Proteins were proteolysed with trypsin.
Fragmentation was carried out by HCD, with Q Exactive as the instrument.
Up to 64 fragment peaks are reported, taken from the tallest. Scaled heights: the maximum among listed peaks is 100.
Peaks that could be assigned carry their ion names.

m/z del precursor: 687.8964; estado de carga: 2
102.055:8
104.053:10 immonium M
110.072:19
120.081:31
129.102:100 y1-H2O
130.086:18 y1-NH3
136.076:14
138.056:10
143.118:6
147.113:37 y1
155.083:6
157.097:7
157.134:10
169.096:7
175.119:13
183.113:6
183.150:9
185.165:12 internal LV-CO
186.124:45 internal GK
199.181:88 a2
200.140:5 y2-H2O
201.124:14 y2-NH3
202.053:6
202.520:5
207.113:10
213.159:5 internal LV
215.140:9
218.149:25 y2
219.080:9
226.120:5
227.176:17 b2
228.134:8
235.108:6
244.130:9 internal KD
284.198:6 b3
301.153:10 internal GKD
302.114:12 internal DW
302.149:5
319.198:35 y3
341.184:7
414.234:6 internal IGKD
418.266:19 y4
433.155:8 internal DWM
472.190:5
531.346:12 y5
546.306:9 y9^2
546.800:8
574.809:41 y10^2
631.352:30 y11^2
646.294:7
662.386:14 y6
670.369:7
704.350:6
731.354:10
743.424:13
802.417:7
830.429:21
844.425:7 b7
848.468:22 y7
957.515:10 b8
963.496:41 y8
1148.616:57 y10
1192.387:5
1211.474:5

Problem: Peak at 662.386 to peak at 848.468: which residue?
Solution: Difference 186.082, in line with tryptophan (W) (residue mass 186.079).

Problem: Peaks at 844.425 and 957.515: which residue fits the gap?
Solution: They sit 113.090 apart, and that matches leucine or isoleucine (L/I) (residue mass 113.084).

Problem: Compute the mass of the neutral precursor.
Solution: Mass (neutral) 1373.778 Da, computed as (m/z − 1.00728) × 2.

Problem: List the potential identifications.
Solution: LIGKDWMLVTAK [0.99]

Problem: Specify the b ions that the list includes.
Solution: b2, b3, b7 and b8.

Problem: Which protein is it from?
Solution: Flavin reductase like domain-containing protein (ANACAC_01354, B0MCR2, Anaerostipes caccae), residues 45 to 56.

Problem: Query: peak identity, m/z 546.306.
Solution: Peak at m/z 546.306, assigned y9^2: the last 9 residues (KDWMLVTAK), charge 2+.

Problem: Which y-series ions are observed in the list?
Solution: y1, y2, y3, y4, y5, y6, y7, y8, y9, y10 and y11.